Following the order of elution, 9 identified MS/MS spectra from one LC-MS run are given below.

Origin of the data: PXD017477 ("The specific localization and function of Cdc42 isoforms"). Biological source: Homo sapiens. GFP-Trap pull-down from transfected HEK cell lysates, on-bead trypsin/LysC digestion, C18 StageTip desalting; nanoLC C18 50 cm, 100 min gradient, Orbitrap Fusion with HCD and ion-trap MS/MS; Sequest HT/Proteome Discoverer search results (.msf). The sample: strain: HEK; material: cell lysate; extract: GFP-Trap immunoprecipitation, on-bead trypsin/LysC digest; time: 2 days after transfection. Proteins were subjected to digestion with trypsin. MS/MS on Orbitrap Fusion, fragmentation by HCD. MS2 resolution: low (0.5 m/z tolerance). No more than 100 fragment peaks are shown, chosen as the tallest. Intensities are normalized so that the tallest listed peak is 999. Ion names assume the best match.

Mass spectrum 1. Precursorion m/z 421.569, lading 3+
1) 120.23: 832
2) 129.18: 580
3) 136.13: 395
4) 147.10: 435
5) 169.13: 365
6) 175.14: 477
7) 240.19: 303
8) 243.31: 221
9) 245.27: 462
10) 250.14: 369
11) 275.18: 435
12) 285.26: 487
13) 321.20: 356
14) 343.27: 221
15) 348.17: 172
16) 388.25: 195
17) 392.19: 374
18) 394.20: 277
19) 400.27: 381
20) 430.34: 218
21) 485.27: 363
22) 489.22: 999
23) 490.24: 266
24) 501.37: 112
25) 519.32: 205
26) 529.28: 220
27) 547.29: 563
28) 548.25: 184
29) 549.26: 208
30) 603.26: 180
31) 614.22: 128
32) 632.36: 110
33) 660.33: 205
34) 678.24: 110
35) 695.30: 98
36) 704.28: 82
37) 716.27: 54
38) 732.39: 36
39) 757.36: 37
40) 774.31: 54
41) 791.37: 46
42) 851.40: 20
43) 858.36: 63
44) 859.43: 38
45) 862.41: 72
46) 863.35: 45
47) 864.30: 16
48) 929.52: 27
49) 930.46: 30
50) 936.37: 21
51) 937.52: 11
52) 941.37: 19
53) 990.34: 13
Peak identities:
- imm F, 120.23
- y1-H2O, 129.18
- y1, 147.10
- y5²⁺, 245.27
- y2, 250.14
- y3, 321.20
- y4, 392.19
- b4, 400.27
- y5, 489.22
- y5 isotope, 490.24
- a5, 519.32
- b5-H2O, 529.28
- b5, 547.29
- b5 isotope, 548.25
- y6, 603.26
- b6, 660.33
- y7, 716.27
- b7-NH3, 757.36
- b7, 774.31
Leading candidate: KATVFLNPAACK
Certainty: 90%
Alternatives: nothing close

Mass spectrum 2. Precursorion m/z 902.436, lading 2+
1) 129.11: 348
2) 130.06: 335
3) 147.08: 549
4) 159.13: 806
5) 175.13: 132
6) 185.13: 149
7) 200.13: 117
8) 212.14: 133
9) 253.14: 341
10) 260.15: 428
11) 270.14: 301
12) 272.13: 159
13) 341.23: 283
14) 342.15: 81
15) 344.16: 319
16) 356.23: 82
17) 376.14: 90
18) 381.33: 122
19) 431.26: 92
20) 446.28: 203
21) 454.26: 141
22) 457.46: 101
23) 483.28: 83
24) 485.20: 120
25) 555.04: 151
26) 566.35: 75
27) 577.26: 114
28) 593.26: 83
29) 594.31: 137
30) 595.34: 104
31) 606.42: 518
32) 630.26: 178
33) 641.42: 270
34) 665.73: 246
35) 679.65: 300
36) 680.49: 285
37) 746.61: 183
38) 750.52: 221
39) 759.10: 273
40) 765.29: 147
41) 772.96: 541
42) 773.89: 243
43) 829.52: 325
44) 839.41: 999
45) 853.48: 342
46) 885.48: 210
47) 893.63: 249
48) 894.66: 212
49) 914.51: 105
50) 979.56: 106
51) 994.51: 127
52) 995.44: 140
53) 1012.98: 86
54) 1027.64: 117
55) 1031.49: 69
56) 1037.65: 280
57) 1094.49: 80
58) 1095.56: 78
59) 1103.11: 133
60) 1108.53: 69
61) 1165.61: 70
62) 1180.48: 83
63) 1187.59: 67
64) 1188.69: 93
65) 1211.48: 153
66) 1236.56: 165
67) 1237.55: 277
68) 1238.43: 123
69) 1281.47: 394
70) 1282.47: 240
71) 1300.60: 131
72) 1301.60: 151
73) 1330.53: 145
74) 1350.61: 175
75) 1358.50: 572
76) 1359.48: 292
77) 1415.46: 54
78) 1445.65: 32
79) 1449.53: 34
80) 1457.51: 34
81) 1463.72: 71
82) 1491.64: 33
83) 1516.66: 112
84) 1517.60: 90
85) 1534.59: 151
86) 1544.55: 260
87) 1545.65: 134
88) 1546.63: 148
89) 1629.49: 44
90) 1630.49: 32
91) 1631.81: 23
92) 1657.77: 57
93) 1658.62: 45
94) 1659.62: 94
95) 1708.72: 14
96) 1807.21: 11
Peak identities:
- y1-H2O, 129.11
- y1, 147.08
- imm W, 159.13
- b2-NH3, 253.14
- y2, 260.15
- b2, 270.14
- y3, 446.28
- y9-H2O²⁺, 577.26
- y4, 593.26
- b10²⁺, 606.42
- b11²⁺, 679.65
- b12²⁺, 772.96
- b13²⁺, 829.52
- parent-H2O²⁺, 893.63
- b8, 994.51
- b9, 1108.53
- b10, 1211.48
- y10, 1300.60
- a11, 1330.53
- b11, 1358.50
- b11 isotope, 1359.48
- y12-H2O or a12, 1516.66
- y12, 1534.59
- b12, 1544.55
- b12 isotope, 1545.65
- b13, 1657.77
- b13 isotope, 1658.62
Leading candidate: IRPHEMTENCFWIK
Certainty: 90%
Alternatives: nothing close

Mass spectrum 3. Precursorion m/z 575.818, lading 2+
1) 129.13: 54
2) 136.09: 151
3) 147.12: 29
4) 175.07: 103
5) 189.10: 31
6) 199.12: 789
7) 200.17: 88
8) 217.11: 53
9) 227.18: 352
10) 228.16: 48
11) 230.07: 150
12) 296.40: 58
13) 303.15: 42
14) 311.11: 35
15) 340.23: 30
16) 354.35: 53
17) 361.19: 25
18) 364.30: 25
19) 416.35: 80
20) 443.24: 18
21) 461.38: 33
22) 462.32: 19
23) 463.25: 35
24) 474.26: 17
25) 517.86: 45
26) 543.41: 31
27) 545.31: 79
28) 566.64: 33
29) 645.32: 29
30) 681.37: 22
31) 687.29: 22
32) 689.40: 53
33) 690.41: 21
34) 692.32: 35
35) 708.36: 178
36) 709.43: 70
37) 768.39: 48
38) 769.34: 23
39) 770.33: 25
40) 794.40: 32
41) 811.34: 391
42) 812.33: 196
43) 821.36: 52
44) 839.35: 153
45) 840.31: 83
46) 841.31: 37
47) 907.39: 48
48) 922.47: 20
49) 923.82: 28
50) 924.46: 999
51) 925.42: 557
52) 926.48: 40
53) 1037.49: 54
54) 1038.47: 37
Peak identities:
- imm Y, 136.09
- y1, 175.07
- a2, 199.12
- b2, 227.18
- y2, 303.15
- b3, 340.23
- y3, 416.35
- b4, 443.24
- y4, 545.31
- y5, 708.36
- y5 isotope, 709.43
- y6-NH3, 794.40
- y6, 811.34
- y6 isotope, 812.33
- y7-NH3, 907.39
- y7, 924.46
- y7 isotope, 925.42
- y8, 1037.49
- y8 isotope, 1038.47
Leading candidate: LILCYEIQR
Certainty: 90%
Alternatives: nothing close

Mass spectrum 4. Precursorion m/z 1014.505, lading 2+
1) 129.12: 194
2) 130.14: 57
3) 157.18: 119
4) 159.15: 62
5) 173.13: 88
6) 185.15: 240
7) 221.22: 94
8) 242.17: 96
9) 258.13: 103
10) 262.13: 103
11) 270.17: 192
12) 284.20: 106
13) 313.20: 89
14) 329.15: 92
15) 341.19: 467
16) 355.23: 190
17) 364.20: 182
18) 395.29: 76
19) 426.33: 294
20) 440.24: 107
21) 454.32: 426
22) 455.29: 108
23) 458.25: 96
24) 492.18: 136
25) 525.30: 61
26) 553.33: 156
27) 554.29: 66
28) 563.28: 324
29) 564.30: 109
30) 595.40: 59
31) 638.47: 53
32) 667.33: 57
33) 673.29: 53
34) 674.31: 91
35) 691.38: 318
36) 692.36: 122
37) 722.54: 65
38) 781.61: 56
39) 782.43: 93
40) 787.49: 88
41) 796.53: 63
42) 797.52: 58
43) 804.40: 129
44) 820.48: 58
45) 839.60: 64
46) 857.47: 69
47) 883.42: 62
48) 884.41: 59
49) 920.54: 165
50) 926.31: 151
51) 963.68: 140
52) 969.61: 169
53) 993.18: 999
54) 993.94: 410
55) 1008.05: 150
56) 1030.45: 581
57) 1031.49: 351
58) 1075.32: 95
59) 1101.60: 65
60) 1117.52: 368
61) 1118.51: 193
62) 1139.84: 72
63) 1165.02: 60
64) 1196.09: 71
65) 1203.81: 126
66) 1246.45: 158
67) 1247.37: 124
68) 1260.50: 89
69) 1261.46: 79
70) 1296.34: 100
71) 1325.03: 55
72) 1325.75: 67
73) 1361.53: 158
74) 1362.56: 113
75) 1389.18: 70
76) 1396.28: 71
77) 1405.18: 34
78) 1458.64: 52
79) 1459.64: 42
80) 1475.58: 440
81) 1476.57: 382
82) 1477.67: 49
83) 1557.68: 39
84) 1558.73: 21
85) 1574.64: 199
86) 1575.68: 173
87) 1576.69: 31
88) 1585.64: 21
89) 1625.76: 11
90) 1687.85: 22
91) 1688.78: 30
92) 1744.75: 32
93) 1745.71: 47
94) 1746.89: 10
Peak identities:
- y1-H2O, 129.12
- a2, 157.18
- b2, 185.15
- b3, 284.20
- a4, 313.20
- b4, 341.19
- y3, 364.20
- a5, 426.33
- b5, 454.32
- b5 isotope, 455.29
- y4, 492.18
- a6, 525.30
- b6, 553.33
- b6 isotope, 554.29
- y5, 563.28
- y5 isotope, 564.30
- b7, 667.33
- y6-H2O, 673.29
- y6-NH3, 674.31
- y6, 691.38
- y6 isotope, 692.36
- b8, 782.43
- y7, 804.40
- a9, 883.42
- y9, 1030.45
- y9 isotope, 1031.49
- y10, 1117.52
- y10 isotope, 1118.51
- y11, 1246.45
- y11 isotope, 1247.37
- y12, 1361.53
- y12 isotope, 1362.56
- y13-NH3, 1458.64
- y13-NH3 isotope, 1459.64
- y13, 1475.58
- y13 isotope, 1476.57
- y14-NH3, 1557.68
- y14-NH3 isotope, 1558.73
- y14, 1574.64
- y14 isotope, 1575.68
- y15, 1687.85
- y16, 1744.75
Leading candidate: ALVGLVNDESPEIQAQCNK
Certainty: 90%
Alternatives: nothing close

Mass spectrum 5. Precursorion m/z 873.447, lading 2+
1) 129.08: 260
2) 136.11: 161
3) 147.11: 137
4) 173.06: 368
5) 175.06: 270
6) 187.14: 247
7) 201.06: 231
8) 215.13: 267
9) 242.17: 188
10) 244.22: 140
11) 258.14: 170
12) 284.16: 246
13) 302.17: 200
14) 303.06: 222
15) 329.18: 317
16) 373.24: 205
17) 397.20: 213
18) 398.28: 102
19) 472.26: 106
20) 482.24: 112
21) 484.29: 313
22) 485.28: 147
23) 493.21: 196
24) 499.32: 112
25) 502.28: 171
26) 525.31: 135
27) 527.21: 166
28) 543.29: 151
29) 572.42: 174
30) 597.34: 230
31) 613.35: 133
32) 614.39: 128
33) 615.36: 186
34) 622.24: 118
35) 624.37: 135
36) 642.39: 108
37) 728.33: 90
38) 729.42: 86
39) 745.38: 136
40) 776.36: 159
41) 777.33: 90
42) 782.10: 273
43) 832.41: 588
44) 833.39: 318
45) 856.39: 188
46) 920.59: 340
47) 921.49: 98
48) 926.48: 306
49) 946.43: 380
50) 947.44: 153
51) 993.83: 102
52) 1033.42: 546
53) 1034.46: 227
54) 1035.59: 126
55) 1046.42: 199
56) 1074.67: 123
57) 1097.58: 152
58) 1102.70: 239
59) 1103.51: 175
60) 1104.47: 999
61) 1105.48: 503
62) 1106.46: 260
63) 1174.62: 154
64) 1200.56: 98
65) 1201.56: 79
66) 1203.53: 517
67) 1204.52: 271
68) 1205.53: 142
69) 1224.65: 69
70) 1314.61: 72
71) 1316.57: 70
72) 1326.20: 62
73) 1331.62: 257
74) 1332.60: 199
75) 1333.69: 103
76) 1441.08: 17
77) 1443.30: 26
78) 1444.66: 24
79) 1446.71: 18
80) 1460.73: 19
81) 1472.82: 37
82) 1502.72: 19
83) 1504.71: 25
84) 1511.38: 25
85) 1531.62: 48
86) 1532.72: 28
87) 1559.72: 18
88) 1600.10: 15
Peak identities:
- y1, 175.06
- a2, 187.14
- b2, 215.13
- b3-H2O, 284.16
- b3, 302.17
- y2, 303.06
- y3-NH3, 373.24
- b4-H2O, 397.20
- y4, 493.21
- b5-H2O, 525.31
- b5, 543.29
- y5, 622.24
- b6-H2O, 624.37
- b6, 642.39
- y7, 832.41
- y7 isotope, 833.39
- y8, 946.43
- y8 isotope, 947.44
- y9, 1033.42
- y9 isotope, 1034.46
- y10, 1104.47
- y10 isotope, 1105.48
- y11, 1203.53
- y11 isotope, 1204.52
- y12-NH3, 1314.61
- y12, 1331.62
- y12 isotope, 1332.60
- y13, 1444.66
- y14, 1531.62
- y14 isotope, 1532.72
Leading candidate: TLSLQVASNPIECSQR
Certainty: 90%
Alternatives: nothing close

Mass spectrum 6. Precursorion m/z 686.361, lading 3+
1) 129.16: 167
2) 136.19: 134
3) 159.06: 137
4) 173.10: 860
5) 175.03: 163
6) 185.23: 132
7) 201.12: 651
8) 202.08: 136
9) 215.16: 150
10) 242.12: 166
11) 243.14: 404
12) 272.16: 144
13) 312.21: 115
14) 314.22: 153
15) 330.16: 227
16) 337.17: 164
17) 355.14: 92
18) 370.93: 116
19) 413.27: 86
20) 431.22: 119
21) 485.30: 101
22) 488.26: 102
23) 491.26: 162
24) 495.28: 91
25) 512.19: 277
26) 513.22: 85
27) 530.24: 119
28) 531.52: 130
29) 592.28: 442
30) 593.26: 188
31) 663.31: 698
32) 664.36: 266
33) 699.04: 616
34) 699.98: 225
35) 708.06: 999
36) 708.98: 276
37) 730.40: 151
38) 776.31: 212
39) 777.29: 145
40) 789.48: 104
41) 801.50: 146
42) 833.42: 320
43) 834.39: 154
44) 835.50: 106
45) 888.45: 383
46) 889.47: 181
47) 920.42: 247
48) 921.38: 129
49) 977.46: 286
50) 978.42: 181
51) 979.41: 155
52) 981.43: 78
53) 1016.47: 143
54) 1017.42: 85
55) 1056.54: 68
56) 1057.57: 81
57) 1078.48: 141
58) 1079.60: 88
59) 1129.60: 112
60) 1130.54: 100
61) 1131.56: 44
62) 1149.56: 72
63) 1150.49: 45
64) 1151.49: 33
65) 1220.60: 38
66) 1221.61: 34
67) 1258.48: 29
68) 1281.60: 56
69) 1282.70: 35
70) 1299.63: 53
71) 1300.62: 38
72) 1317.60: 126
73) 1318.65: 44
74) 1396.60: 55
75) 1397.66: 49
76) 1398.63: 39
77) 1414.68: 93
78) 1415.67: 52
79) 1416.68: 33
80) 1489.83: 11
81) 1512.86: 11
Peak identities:
- a2, 173.10
- y1, 175.03
- b2, 201.12
- b3, 314.22
- y4, 491.26
- b5-H2O, 512.19
- b5-H2O isotope, 513.22
- b5, 530.24
- y5, 592.28
- y5 isotope, 593.26
- y6, 663.31
- y6 isotope, 664.36
- y15-H2O²⁺, 699.04
- y15²⁺, 708.06
- y7, 776.31
- y8, 833.42
- y8 isotope, 834.39
- y9, 920.42
- y9 isotope, 921.38
- y10, 977.46
- y11, 1078.48
- y11 isotope, 1079.60
- y12, 1149.56
- y12 isotope, 1150.49
- y13, 1220.60
- y13 isotope, 1221.61
- b14, 1281.60
- b14 isotope, 1282.70
- y14-H2O, 1299.63
- y14, 1317.60
- y14 isotope, 1318.65
- y15-H2O, 1396.60
- y15, 1414.68
- y15 isotope, 1415.67
Leading candidate: TVLSELPPAATGSGLATNVCR
Certainty: 90%
Alternatives: nothing close

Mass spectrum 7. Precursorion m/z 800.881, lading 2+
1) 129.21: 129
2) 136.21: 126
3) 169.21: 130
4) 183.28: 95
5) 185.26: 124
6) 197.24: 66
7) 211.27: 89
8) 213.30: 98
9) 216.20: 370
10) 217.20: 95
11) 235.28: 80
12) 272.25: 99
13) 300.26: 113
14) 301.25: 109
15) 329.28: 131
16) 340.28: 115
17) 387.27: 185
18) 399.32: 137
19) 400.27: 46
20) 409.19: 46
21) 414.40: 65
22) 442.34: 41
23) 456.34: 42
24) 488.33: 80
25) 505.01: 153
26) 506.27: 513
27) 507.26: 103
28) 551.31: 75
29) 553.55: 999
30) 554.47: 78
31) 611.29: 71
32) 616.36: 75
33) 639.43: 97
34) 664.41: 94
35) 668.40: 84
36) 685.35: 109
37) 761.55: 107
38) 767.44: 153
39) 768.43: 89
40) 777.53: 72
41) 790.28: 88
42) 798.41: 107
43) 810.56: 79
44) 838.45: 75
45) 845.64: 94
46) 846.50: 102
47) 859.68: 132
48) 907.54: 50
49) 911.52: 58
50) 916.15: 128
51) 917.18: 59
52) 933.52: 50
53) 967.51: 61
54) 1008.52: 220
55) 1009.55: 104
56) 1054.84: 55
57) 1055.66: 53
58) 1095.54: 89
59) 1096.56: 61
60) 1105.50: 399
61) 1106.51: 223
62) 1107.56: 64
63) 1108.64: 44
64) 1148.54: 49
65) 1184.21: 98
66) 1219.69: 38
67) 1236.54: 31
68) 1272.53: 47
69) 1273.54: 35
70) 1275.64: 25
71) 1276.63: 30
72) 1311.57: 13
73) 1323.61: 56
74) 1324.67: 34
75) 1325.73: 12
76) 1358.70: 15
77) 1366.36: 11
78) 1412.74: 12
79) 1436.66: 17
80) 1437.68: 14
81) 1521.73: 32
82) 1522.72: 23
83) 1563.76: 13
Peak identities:
- b2, 216.20
- y2, 235.28
- b3, 329.28
- y5-H2O, 488.33
- y5, 506.27
- y5 isotope, 507.26
- y6-H2O, 616.36
- b6, 668.40
- a8, 810.56
- b8, 838.45
- y9, 933.52
- b9, 967.51
- b10, 1095.54
- b10 isotope, 1096.56
- y12, 1272.53
- y12 isotope, 1273.54
Leading candidate: SQLPLEGLEQPACDT
Certainty: 90%
Alternatives: nothing close

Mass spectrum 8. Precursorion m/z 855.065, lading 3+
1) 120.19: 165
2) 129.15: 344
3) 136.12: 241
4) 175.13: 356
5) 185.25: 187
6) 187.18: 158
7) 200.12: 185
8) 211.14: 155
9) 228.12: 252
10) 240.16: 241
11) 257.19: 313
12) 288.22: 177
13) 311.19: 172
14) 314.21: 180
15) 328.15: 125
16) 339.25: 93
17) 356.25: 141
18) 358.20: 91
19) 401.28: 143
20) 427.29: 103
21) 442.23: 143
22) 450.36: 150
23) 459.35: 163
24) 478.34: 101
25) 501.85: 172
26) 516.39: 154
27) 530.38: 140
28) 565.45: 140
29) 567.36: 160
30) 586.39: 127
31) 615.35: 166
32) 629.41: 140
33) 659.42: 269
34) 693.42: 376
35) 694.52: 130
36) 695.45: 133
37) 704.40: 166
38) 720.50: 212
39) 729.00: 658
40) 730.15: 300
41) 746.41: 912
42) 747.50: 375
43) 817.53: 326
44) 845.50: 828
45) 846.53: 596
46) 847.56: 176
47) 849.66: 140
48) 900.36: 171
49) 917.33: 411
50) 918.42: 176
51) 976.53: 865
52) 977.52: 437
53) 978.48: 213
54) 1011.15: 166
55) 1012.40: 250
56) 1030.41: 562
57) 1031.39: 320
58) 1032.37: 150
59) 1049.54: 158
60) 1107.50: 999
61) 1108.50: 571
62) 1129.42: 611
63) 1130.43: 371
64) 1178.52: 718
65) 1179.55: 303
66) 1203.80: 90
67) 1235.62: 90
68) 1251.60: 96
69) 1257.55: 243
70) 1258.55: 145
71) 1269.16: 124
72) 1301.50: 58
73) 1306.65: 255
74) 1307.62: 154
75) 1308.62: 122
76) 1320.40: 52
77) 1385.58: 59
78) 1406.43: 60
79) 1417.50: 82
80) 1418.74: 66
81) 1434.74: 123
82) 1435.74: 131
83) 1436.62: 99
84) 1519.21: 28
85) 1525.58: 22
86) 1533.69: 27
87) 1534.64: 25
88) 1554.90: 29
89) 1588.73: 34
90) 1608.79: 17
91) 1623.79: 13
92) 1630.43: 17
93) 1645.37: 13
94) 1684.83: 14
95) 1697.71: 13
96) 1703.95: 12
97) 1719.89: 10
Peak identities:
- y1, 175.13
- b2-H2O, 228.12
- y2, 288.22
- y3, 401.28
- b8²⁺, 459.35
- y4, 530.38
- b10²⁺, 565.45
- b5, 615.35
- b11²⁺, 629.41
- y5, 659.42
- b12²⁺, 693.42
- b13²⁺, 729.00
- y6, 746.41
- y6 isotope, 747.50
- y7, 845.50
- b16-H2O²⁺ or b8-NH3, 900.36
- b8, 917.33
- b8 isotope, 918.42
- y8, 976.53
- y8 isotope, 977.52
- b9-H2O, 1012.40
- b9, 1030.41
- b9 isotope, 1031.39
- y9, 1107.50
- y9 isotope, 1108.50
- b10, 1129.42
- b10 isotope, 1130.43
- y10, 1178.52
- y10 isotope, 1179.55
- b11, 1257.55
- b11 isotope, 1258.55
- y11, 1306.65
- y11 isotope, 1307.62
- b12, 1385.58
- y12, 1434.74
- y12 isotope, 1435.74
- y13, 1533.69
- y13 isotope, 1534.64
Leading candidate: NMCEHSNTLVQQAMMVSEELIR
Certainty: 90%
Alternatives: nothing close

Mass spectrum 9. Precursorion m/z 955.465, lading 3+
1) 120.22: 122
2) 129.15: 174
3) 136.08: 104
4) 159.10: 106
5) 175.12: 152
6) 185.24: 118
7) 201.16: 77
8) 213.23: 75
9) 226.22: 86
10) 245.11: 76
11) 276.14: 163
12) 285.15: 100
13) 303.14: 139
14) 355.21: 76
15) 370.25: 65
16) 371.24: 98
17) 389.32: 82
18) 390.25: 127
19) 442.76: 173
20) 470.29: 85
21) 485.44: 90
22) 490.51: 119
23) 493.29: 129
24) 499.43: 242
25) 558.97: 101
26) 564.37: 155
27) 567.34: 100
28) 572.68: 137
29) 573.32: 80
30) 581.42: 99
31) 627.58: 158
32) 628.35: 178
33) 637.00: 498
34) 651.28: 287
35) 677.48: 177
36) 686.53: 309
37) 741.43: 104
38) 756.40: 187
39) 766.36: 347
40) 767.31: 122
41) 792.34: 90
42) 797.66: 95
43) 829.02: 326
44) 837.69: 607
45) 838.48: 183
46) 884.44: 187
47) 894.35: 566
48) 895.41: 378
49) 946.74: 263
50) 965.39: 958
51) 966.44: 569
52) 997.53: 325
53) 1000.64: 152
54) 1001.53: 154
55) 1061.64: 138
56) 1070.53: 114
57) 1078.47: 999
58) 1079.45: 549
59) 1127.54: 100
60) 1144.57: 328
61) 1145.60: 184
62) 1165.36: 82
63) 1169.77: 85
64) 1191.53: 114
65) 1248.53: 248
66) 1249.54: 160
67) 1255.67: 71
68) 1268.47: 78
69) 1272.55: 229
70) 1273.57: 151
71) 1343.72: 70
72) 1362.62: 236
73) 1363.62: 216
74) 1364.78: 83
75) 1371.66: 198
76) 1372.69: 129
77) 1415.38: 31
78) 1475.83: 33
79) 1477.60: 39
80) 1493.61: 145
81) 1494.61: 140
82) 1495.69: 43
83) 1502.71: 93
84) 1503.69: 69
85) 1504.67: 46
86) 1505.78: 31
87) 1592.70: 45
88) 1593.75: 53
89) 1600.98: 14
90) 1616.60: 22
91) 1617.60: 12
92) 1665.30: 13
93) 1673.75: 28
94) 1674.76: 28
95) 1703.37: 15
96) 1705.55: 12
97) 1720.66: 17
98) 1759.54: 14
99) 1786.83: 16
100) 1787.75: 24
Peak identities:
- y1, 175.12
- y2-H2O, 285.15
- y2, 303.14
- b3-NH3, 355.21
- y3, 390.25
- b7²⁺, 442.76
- y4, 493.29
- b8²⁺, 499.43
- y5, 564.37
- b9²⁺, 572.68
- b10²⁺, 637.00
- y6, 651.28
- b11²⁺, 686.53
- b6, 756.40
- y7, 766.36
- y7 isotope, 767.31
- b14²⁺, 837.69
- b7, 884.44
- y8, 894.35
- y8 isotope, 895.41
- y9, 965.39
- y9 isotope, 966.44
- b8, 997.53
- y10, 1078.47
- y10 isotope, 1079.45
- b9-NH3, 1127.54
- b9, 1144.57
- b9 isotope, 1145.60
- y11, 1191.53
- y12, 1248.53
- y12 isotope, 1249.54
- b10-NH3, 1255.67
- b10 or b23-H2O²⁺, 1272.55
- a11, 1343.72
- y13, 1362.62
- y13 isotope, 1363.62
- b11, 1371.66
- b11 isotope, 1372.69
- y14, 1493.61
- y14 isotope, 1494.61
- b12, 1502.71
- b12 isotope, 1503.69
- y15, 1592.70
- y15 isotope, 1593.75
- b14, 1673.75
- b14 isotope, 1674.76
- b15, 1786.83
Leading candidate: QDQRVEQLFQVMNGILAQDSACSQR
Certainty: 90%
Alternatives: nothing close